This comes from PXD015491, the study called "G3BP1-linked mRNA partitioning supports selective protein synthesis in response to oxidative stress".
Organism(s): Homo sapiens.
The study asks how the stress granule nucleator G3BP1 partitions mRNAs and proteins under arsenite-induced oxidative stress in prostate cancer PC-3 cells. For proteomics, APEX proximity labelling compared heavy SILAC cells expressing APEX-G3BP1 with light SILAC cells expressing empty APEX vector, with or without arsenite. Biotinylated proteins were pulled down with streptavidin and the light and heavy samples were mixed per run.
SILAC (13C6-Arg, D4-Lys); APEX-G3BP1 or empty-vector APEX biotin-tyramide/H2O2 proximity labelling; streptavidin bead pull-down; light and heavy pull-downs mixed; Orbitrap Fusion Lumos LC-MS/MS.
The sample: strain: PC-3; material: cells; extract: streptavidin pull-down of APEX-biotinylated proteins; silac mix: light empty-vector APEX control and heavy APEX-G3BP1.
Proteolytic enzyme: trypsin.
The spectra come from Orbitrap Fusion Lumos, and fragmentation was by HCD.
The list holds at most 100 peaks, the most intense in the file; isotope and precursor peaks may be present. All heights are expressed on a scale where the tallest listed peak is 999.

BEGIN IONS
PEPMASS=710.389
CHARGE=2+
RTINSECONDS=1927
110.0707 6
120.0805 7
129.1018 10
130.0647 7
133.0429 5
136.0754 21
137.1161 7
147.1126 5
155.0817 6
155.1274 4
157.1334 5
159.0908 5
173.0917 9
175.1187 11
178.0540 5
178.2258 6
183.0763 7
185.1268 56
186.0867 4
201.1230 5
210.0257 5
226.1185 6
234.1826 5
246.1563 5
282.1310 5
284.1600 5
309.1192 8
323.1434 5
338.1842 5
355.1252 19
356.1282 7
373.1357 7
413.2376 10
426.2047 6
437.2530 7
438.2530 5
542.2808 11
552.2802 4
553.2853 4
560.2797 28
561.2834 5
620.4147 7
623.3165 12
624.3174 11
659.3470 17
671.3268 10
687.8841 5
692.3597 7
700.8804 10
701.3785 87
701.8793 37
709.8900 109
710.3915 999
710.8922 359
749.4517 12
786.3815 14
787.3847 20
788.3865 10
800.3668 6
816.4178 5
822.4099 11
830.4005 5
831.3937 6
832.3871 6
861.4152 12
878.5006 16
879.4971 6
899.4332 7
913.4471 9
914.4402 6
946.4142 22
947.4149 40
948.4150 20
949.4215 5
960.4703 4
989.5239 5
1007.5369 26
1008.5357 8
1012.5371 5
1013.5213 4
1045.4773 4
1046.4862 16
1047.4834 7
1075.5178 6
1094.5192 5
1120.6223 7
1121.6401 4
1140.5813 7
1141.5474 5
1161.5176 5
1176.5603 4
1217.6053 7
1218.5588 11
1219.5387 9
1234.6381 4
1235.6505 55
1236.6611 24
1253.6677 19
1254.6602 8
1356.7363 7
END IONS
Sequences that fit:
#1 R[Label:13C(6)15N(4)]IQLVEEELDR[Label:13C(6)15N(4)], probability 99%
PTMs: a heavy SILAC label on R1 and a heavy SILAC label on R11
Molecular formula: C47[13C]12H102N10[15N]8O21
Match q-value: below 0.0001
Measured neutral mass: 1418.763 Da
Fragment annotation:
  710.3915 precursor^2
  710.8922 precursor^2 isotope
  701.3785 precursor-H2O^2
  185.1268 y1
  1235.6505 b10
  701.8793 precursor-H2O^2 isotope
  1007.5369 b8
  1236.6611 b10 isotope
  1253.6677 y10
  878.5006 b7
  749.4517 b6
  542.2808 y4
  671.3268 y5
  413.2376 y3
  1008.5357 b8 isotope
  1254.6602 y10 isotope
  620.4147 b5
  1140.5813 y9
  899.4332 y7
  1120.6223 b9
  879.4971 b7 isotope
  800.3668 y6
  989.5239 b8-H2O
  1012.5371 y8